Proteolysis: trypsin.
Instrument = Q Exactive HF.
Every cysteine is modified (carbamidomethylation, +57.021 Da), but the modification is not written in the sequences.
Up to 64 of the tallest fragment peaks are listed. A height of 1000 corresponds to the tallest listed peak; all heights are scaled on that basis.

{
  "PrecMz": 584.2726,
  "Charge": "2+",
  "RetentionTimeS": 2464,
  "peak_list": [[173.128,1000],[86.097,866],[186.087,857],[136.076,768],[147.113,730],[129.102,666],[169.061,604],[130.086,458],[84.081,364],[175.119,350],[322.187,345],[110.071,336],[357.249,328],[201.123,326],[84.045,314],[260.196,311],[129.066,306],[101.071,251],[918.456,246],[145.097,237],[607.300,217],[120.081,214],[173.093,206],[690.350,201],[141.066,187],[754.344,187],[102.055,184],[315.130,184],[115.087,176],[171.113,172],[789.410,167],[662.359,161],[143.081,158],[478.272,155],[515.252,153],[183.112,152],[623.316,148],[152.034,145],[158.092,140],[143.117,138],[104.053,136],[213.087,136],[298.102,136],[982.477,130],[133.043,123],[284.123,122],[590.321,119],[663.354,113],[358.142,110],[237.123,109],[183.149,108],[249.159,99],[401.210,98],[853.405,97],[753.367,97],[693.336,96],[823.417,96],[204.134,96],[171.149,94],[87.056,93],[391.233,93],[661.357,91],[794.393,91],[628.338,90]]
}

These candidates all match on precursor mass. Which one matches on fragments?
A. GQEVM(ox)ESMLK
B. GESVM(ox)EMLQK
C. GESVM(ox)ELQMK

A
b and y ions that find a matching peak: 10 for A, 1 for B and 1 for C.

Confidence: 0.99
Explained peaks: 84.045 -> imm(E-H2O) | 84.081 -> imm(K-NH3) | 86.097 -> imm(L/I) | 101.071 -> imm(Q) | 102.055 -> imm(E) | 104.053 -> imm(M) | 129.102 -> y1-H2O | 130.086 -> y1-NH3 | 147.113 -> y1 | 158.092 -> a2 | 169.061 -> b2-NH3 | 186.087 -> b2 | 260.196 -> y2 | 298.102 -> b3-NH3 | 315.130 -> b3 | 391.233 -> y3 | 478.272 -> y4 | 607.300 -> y5 | 690.350 -> y6-CH4SO | 754.344 -> y6 | 789.410 -> y7-CH4SO | 853.405 -> y7 | 918.456 -> y8-CH4SO | 982.477 -> y8